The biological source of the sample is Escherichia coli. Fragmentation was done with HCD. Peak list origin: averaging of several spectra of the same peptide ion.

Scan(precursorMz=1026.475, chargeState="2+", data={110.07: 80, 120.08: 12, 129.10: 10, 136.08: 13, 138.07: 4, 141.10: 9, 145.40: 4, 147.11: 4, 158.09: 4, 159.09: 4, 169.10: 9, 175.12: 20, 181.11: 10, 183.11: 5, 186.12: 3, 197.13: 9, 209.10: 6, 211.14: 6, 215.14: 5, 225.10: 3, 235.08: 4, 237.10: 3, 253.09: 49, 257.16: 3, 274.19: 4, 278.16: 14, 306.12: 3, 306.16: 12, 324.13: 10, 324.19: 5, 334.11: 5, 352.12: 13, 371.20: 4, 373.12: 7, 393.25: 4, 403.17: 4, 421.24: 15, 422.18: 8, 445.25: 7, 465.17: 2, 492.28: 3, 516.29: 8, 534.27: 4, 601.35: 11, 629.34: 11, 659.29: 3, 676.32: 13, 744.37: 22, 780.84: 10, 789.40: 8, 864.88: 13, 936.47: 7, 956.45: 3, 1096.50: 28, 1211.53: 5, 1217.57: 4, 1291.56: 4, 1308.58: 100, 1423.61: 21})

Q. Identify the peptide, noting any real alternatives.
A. Q(pyro)VLPAHDPDC(cam)FLC(cam)AGNVR (99%)

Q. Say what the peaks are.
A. 175.12 y1, 274.19 y2, 445.25 y4, 516.29 y5, 676.32 y6, 789.40 y7, 936.47 y8, 1096.50 y9, 1211.53 y10, 1308.58 y11, 1423.61 y12, 780.84 y13^2, 864.88 y15^2, 324.19 b3, 421.24 b4, 492.28 b5, 629.34 b6, 744.37 b7, 956.45 b9, 158.09 y1-NH3, 257.16 y2-NH3, 371.20 y3-NH3, 659.29 y6-NH3, 1291.56 y11-NH3, 183.11 a2, 393.25 a4, 601.35 a6, 141.10 int PA-CO, 169.10 int PA, 181.11 int AH-CO, 209.10 int AH, 211.14 int LP, 225.10 int HD-CO, 253.09 int HD, 306.16 int PAH, 324.13 int AHD, 373.12 int PDC(cam), 465.17 int HDPD, 110.07 imm H, 120.08 imm F

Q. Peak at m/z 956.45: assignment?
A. The ion observed at m/z 956.45 is b9. It represents the first 9 residues (QVLPAHDPD), charge 1+.

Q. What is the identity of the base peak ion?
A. m/z 1308.58 represents y11, namely the last 11 residues (PDCFLCAGNVR), charge 1+.

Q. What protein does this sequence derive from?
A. Galactose-1-phosphate uridylyltransferase (galT, P09148), residues 43 to 60.

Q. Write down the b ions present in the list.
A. b3, b4, b5, b6, b7 and b9.